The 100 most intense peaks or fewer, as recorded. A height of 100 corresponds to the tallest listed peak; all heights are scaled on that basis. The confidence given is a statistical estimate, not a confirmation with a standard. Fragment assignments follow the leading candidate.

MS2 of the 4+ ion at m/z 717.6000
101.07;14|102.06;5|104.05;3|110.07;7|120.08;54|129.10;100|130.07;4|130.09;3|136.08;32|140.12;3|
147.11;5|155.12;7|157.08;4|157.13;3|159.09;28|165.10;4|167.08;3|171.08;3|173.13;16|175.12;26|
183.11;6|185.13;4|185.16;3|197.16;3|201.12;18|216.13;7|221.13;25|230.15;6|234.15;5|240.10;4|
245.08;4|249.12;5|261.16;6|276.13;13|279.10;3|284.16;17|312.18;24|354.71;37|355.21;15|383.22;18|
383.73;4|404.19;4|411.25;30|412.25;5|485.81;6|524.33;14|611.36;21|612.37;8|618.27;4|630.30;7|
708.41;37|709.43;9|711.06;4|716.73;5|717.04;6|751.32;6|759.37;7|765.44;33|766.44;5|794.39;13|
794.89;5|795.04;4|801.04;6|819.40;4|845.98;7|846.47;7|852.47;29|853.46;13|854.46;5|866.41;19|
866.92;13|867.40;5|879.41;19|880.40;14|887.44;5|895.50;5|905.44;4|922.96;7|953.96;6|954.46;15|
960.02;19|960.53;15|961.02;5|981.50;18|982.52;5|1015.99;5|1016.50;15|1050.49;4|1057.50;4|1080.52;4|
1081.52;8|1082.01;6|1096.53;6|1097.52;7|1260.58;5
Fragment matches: Imm-Q 101.07; Imm-E 102.06; Imm-M 104.05; Imm-H 110.07; Imm-F 120.08; Imm-Y 136.08; Imm-W 159.09; a2+ 173.13; y1+ 175.12; b2-H2O+ 183.11; b2+ 201.12; int. SK 216.13; int. TF-CO 221.13; int. DE 245.08; int. TF 249.12; int. FQ 276.13; int. YD 279.10; b3-H2O+ 284.16; y2+ 312.18; y6++ 354.71; y6++ 13C 355.21; y7++ 383.22; y7++ 13C 383.73; int. FQQ 404.19; y3+ 411.25; y3+ 13C 412.25; y4+ 524.33; y5+ 611.36; y11++ 630.30; y6+ 708.41; y7+ 765.44; y8+ 852.47; y15++ 866.41; y15++ 13C 866.92; y16++ 922.96; y9+ 981.50; y17++ 1015.99; y17++ 13C 1016.50; y18++ 1081.52; y10+ 1096.53
Possible peptides:
* LSTFQQMWISKQEYDESGPSIVHR picked at isotope +1 (medium)
* LSTFQ(+0.98)QMWISKQEYDESGPSIVHR (very low)
* LSTFQQ(+0.98)MWISKQEYDESGPSIVHR (very low)

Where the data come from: Source species: Homo sapiens. Cytoplasmic protein fraction of PBMCs, tryptic digest, shotgun LC-MS/MS on a Q Exactive. Recorded for this sample: material: peripheral blood mononuclear cells; treatment: inflammatory stimulation plus dexamethasone; extract: cytoplasmic proteins. The fragmentation method was HCD.